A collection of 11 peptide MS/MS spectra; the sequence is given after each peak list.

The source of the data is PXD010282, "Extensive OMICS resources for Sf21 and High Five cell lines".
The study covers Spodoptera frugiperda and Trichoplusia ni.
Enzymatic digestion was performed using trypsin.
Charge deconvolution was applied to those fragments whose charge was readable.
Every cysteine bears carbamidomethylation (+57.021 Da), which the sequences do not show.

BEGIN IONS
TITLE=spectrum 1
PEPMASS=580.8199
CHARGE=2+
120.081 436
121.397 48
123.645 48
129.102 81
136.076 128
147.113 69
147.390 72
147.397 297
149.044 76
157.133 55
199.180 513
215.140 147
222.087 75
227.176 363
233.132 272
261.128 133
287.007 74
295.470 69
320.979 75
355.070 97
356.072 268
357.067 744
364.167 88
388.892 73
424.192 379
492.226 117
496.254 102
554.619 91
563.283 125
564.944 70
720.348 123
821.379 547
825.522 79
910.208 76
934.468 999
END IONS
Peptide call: ILITDLGAGCK
P(correct): 99%
Fragment matches: y1 (147.113) | y3 (364.167) | y5 (492.226) | y8 (821.379) | y9 (934.468) | b2 (227.176) | y1-H2O (129.102) | a2 (199.180) | internal IT (215.140)

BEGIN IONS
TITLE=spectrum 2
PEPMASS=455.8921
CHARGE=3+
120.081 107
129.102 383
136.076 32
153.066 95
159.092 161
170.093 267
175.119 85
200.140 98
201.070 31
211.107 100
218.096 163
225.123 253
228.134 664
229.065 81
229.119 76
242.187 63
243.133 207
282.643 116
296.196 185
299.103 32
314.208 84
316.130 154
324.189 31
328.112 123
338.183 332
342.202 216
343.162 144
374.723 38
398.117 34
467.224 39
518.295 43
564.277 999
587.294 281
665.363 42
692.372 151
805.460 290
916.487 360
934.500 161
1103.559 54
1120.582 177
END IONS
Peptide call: NMWELKPEYR
P(correct): 99%
Fragment matches: y1 (175.119) | y2 (338.183) | y3 (467.224) | y4 (564.277) | y4++ (282.643) | y5 (692.372) | y6 (805.460) | y7 (934.500) | y8 (1120.582) | y7-H2O (916.487) | y8-NH3 (1103.559) | b2-NH3 (229.065) | a2 (218.096) | internal EL-H2O (225.123) | internal LK (242.187) | internal EL (243.133) | internal WE (316.130) | imm(Y) (136.076) | imm(W) (159.092)

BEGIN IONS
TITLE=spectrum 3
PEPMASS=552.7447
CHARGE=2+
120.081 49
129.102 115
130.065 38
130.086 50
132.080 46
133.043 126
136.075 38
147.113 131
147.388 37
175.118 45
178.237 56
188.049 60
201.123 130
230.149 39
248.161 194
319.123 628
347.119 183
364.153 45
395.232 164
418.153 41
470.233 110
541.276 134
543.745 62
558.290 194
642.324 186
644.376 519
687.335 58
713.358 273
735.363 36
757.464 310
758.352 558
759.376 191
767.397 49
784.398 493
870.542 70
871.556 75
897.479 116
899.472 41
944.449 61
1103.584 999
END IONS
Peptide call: CWAEYFTK
P(correct): 99%
Fragment matches: y1 (147.113) | y2 (248.161) | y3 (395.232) | y4 (558.290) | y5 (687.335) | y7 (944.449) | b2 (347.119) | b3 (418.153) | y1-H2O (129.102) | y1-NH3 (130.086) | y2-H2O (230.149) | y4-NH3 (541.276) | a1 (133.043) | a2 (319.123) | precursor-H2O++ (543.745) | internal AEY (364.153) | imm(F) (120.081) | imm(Y) (136.075)

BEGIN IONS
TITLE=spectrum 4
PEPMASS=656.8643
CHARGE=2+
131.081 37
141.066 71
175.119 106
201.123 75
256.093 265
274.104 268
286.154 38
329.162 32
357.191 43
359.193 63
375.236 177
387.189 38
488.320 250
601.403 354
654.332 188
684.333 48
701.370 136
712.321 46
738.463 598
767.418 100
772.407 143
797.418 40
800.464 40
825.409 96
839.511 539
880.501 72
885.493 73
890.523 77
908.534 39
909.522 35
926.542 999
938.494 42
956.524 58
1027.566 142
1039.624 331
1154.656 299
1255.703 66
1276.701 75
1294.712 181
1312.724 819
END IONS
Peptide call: GTDLSTHLLSIR
P(correct): 99%
Fragment matches: y1 (175.119) | y3 (375.236) | y4 (488.320) | y5 (601.403) | y6 (738.463) | y7 (839.511) | y8 (926.542) | y9 (1039.624) | y10 (1154.656) | y11 (1255.703) | b3 (274.104) | b4 (387.189) | b7 (712.321) | b8 (825.409) | b9 (938.494) | y8-H2O (908.534) | y8-NH3 (909.522) | b2-H2O (141.066) | b3-H2O (256.093) | a2 (131.081) | a4 (359.193) | a7 (684.333) | a8 (797.418) | precursor (1312.724) | internal LS (201.123)

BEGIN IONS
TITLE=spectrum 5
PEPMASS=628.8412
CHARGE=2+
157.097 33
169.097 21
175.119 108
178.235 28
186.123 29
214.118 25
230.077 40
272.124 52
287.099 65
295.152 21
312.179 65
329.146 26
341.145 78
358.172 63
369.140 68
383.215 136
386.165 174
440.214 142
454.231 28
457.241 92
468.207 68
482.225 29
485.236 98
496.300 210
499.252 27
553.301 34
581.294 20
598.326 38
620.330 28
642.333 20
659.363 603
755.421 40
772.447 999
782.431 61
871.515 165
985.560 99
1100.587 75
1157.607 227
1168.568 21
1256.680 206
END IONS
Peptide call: VGDNVLYLAHR
P(correct): 99%
Fragment matches: y1 (175.119) | y2 (312.179) | y3 (383.215) | y4 (496.300) | y5 (659.363) | y6 (772.447) | y7 (871.515) | y8 (985.560) | y9 (1100.587) | y10 (1157.607) | b2 (157.097) | b3 (272.124) | b4 (386.165) | b5 (485.236) | b6 (598.326) | y2-NH3 (295.152) | y5-NH3 (642.333) | y6-NH3 (755.421) | b4-NH3 (369.140) | b5-NH3 (468.207) | b6-NH3 (581.294) | a4 (358.172) | a5 (457.241) | precursor-NH3++ (620.330) | precursor (1256.680) | internal NV-CO (186.123) | internal NV (214.118) | internal DN (230.077) | internal GDN (287.099) | internal DNV (329.146)

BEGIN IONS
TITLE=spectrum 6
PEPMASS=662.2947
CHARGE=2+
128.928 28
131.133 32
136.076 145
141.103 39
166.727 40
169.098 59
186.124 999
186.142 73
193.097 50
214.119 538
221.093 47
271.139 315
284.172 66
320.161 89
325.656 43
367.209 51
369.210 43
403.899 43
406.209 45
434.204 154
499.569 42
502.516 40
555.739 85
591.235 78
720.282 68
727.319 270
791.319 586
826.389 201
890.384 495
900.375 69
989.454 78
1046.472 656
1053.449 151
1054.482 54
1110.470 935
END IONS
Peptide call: NVGYVAECM[Oxidation]HK
P(correct): 99%
Fragment matches: y2 (284.172) | y4 (591.235) | y5 (720.282) | y6 (791.319) | y7 (890.384) | y8 (1053.449) | y9 (1110.470) | y9++ (555.739) | b2 (214.119) | b3 (271.139) | b4 (434.204) | y3-CH4SO (367.209) | y6-CH4SO (727.319) | y7-CH4SO (826.389) | y8-CH4SO (989.454) | y9-CH4SO (1046.472) | a2 (186.124) | a4 (406.209) | internal GY-CO (193.097) | internal GY (221.093) | internal VGY (320.161) | imm(Y) (136.076)

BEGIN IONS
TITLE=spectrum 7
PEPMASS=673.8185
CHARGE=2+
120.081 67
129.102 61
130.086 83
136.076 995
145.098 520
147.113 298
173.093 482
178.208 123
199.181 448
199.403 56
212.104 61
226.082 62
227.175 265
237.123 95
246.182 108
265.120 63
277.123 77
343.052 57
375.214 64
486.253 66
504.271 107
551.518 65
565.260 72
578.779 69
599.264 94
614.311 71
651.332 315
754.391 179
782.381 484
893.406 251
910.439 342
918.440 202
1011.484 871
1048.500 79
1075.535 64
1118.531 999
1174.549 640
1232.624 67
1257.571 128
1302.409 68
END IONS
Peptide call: TAYTQMFEEVK
P(correct): 99%
Fragment matches: y1 (147.113) | y2 (246.182) | y4 (504.271) | y5 (651.332) | y6 (782.381) | y7 (910.439) | y8 (1011.484) | y9 (1174.549) | b2 (173.093) | b5 (565.260) | y1-H2O (129.102) | y1-NH3 (130.086) | y4-H2O (486.253) | y7-NH3 (893.406) | y9-H2O++ (578.779) | a2 (145.098) | internal YT-CO (237.123) | internal YT (265.120) | imm(F) (120.081) | imm(Y) (136.076)

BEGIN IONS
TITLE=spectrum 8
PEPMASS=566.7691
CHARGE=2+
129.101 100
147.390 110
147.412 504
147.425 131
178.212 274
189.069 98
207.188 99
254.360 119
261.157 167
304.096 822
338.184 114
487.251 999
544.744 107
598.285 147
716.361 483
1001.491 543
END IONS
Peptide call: MGDITQPENK
P(correct): 99%
Fragment matches: y2 (261.157) | y4 (487.251) | y6 (716.361) | y9 (1001.491) | b2 (189.069) | b3 (304.096) | y1-H2O (129.101) | y5-NH3 (598.285)

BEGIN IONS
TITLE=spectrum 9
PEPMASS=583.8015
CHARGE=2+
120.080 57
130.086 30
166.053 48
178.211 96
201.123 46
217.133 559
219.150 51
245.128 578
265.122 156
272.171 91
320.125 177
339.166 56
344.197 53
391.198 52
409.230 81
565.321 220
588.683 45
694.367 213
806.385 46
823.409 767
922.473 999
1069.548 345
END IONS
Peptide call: PFVEEGVHPR
P(correct): 90%
Fragment matches: y2 (272.171) | y3 (409.230) | y5 (565.321) | y6 (694.367) | y7 (823.409) | y8 (922.473) | y9 (1069.548) | b2 (245.128) | b3 (344.197) | y7-NH3 (806.385) | a2 (217.133) | imm(F) (120.080)

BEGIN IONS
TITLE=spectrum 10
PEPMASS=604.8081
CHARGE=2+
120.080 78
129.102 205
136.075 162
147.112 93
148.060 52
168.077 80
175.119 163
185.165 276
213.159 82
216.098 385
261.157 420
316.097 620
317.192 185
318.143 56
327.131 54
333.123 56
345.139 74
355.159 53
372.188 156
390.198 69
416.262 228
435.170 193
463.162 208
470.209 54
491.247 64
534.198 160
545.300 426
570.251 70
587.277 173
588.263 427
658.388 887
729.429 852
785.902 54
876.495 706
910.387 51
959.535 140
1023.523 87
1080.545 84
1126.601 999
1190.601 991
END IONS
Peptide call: QGM[Oxidation]FALEVAAR
P(correct): 99%
Fragment matches: y1 (175.119) | y3 (317.192) | y4 (416.262) | y5 (545.300) | y6 (658.388) | y7 (729.429) | y8 (876.495) | y9 (1023.523) | y10 (1080.545) | b3 (333.123) | y9-CH4SO (959.535) | b2-H2O (168.077) | b3-NH3 (316.097) | b4-NH3 (463.162) | b5-NH3 (534.198) | imm(F) (120.080)

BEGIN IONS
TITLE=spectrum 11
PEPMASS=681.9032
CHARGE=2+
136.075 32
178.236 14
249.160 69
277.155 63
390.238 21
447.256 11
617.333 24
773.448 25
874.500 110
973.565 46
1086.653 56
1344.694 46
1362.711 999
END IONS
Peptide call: YILVTGGVISGVGK
P(correct): 90%
Fragment matches: y5 (447.256) | y9 (773.448) | y10 (874.500) | y11 (973.565) | y12 (1086.653) | b2 (277.155) | b3 (390.238) | a2 (249.160) | imm(Y) (136.075)